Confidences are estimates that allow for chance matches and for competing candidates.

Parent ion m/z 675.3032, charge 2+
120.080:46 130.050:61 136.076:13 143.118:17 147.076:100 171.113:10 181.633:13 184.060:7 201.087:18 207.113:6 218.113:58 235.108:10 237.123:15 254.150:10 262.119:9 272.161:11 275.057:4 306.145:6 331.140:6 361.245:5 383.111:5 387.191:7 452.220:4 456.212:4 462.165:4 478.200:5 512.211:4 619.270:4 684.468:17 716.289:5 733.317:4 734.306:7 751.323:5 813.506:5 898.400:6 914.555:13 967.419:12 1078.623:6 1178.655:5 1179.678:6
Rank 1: LGTDSYNFSFAQ
Estimated confidence: very strong, 99%
Modifications: none | Elemental formula: C61H84N14O21 | Explained intensity: 78% | Cleavages seen: 7 of 11 | Observed mass: 1348.592 Da
Peak identities:
imm F 120.08
y(1)-NH3+ 130.05
imm Y 136.08
a(2)+ 143.12
y(1)+ 147.08
b(2)+ 171.11
y(2)-NH3+ 201.09
internal FS-CO 207.11
y(2)+ 218.11
internal FS 235.11
b(3)-H2O+ 254.15
internal NF 262.12
b(3)+ 272.16
internal SFA 306.15
b(4)+ 387.19
y(4)+ 452.22
b(5)-H2O+ 456.21
internal SYNF 512.21
b(6)-H2O+ 619.27
b(7)-H2O+ 733.32
b(7)-NH3+ 734.31
b(7)+ 751.32
b(8)+ 898.40
b(9)-H2O+ 967.42

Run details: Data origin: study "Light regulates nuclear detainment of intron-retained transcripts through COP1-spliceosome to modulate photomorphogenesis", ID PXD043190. Source species: Arabidopsis thaliana. Experimental condition: genotype: DCS2 overexpression (YFP tag); treatment: immunoprecipitation bait DCS2 (YFP tag). Digestion was done with trypsin. Run on Orbitrap Fusion, fragmented with HCD.